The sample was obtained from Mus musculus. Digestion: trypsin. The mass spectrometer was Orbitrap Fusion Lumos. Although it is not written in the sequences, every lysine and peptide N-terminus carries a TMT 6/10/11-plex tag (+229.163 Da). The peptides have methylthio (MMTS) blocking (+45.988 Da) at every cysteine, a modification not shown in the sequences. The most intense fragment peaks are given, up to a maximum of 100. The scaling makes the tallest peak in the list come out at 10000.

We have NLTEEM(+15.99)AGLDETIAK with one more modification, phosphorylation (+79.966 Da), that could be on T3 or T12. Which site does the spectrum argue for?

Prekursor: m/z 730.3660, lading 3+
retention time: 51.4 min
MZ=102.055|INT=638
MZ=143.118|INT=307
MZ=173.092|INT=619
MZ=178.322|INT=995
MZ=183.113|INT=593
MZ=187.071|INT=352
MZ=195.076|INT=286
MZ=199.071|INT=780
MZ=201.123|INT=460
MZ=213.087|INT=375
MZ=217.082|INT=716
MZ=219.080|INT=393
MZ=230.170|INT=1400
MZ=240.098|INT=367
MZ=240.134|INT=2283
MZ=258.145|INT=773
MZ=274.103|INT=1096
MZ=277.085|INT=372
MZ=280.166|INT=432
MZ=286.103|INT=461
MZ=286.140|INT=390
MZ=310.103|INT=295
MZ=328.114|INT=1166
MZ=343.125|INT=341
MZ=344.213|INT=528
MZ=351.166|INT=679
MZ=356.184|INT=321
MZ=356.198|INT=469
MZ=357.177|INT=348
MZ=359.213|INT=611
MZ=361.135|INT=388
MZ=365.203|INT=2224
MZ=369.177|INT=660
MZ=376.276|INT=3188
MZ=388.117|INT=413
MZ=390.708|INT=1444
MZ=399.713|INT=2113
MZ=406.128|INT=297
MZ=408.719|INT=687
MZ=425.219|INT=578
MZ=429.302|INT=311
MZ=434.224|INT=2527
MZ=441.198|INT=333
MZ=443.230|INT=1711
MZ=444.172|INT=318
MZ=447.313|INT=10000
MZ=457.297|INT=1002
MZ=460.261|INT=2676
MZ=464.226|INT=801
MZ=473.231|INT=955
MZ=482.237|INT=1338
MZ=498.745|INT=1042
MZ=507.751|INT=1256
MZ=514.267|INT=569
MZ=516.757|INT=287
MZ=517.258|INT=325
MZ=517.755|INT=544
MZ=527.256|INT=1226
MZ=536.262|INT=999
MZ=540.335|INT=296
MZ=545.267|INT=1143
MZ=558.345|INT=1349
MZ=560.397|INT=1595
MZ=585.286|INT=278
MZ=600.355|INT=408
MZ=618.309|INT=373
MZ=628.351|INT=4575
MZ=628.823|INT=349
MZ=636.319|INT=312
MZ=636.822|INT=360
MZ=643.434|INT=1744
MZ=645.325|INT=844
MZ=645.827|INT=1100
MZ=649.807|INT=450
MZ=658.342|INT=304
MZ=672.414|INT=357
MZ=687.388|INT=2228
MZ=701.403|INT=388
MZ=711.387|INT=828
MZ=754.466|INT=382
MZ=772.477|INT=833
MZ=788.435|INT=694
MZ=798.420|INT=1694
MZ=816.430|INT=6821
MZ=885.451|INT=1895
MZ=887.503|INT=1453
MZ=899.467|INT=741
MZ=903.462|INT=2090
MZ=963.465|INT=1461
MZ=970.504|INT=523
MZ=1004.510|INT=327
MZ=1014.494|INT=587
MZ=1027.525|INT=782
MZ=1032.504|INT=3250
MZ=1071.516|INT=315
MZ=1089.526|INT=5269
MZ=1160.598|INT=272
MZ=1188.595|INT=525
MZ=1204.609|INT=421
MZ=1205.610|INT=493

The site turns out to be T12: NLTEEM(+15.99)AGLDET(+79.97)IAK. The modification must be on T12, not on T3, to fit b4 at 687.388, b5 at 816.430 and b6 at 963.465.

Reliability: secure
Peak identities: 376.276 is y1; 447.313 is y2; 560.397 is y3; 344.213 is b1; 457.297 is b2; 558.345 is b3; 687.388 is b4; 816.430 is b5; 963.465 is b6; 1204.609 is b9; 643.434 is y4-98; 772.477 is y5-98; 887.503 is y6-98; 540.335 is b3-18; 798.420 is b5-18; 899.467 is b6-64; 970.504 is b7-64; 1027.525 is b8-64; 429.302 is a2; 788.435 is a5; 286.140 is int(GLD); 357.177 is int(AGLD); 388.117 is int(EEM(+15.99)-18); 406.128 is int(EEM(+15.99)); 102.055 is Imm-E; 230.170 is cleaved tag; 1205.610 is b9 M+1